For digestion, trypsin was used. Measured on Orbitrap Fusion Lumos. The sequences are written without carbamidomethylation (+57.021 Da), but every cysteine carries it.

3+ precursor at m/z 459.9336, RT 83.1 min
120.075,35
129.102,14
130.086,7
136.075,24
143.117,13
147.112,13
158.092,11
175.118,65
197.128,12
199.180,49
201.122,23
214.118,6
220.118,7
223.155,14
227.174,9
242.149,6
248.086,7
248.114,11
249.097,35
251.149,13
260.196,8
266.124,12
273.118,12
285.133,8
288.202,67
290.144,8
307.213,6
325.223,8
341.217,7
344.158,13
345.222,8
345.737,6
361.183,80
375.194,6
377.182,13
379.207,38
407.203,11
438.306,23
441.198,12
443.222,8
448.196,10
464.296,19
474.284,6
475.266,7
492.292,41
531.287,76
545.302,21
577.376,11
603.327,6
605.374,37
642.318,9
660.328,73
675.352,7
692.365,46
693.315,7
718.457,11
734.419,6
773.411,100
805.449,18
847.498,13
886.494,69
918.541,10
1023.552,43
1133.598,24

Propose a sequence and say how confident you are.
LLQHILEAVADR, 99%

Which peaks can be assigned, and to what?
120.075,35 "unassigned"
129.102,14 "unassigned"
130.086,7 "unassigned"
136.075,24 "unassigned"
143.117,13 "unassigned"
147.112,13 "unassigned"
158.092,11 "y1-NH3"
175.118,65 "y1"
197.128,12 "unassigned"
199.180,49 "a2"
201.122,23 "unassigned"
214.118,6 "unassigned"
220.118,7 "unassigned"
223.155,14 "internal-HI-CO"
227.174,9 "b2"
242.149,6 "internal-LQ"
248.086,7 "unassigned"
248.114,11 "unassigned"
249.097,35 "unassigned"
251.149,13 "internal-HI"
260.196,8 "unassigned"
266.124,12 "internal-QH"
273.118,12 "y2-NH3"
285.133,8 "unassigned"
288.202,67 "unassigned"
290.144,8 "y2"
307.213,6 "unassigned"
325.223,8 "unassigned"
341.217,7 "unassigned"
344.158,13 "y3-NH3"
345.222,8 "unassigned"
345.737,6 "unassigned"
361.183,80 "y3"
375.194,6 "unassigned"
377.182,13 "unassigned"
379.207,38 "internal-LQH"
407.203,11 "unassigned"
438.306,23 "unassigned"
441.198,12 "unassigned"
443.222,8 "y4-NH3"
448.196,10 "unassigned"
464.296,19 "a4"
474.284,6 "b4-H2O"
475.266,7 "b4-NH3"
492.292,41 "b4"
531.287,76 "y5"
545.302,21 "unassigned"
577.376,11 "a5"
603.327,6 "unassigned"
605.374,37 "b5"
642.318,9 "y6-H2O"
660.328,73 "y6"
675.352,7 "unassigned"
692.365,46 "unassigned"
693.315,7 "unassigned"
718.457,11 "b6"
734.419,6 "unassigned"
773.411,100 "y7"
805.449,18 "unassigned"
847.498,13 "b7"
886.494,69 "y8"
918.541,10 "b8"
1023.552,43 "y9"
1133.598,24 "y10-H2O"

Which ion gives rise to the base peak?
mz=773.411; ion=y7; description=the last 7 residues (LEAVADR), charge 1+

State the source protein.
Dynein regulatory complex protein 1 (g.11809, A0A1B6H2U9, Cuerna arida), residues 474 to 485.

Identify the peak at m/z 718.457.
For m/z 718.457, the assignment is b6: the first 6 residues (LLQHIL), charge 1+.

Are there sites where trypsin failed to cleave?
Zero missed sites.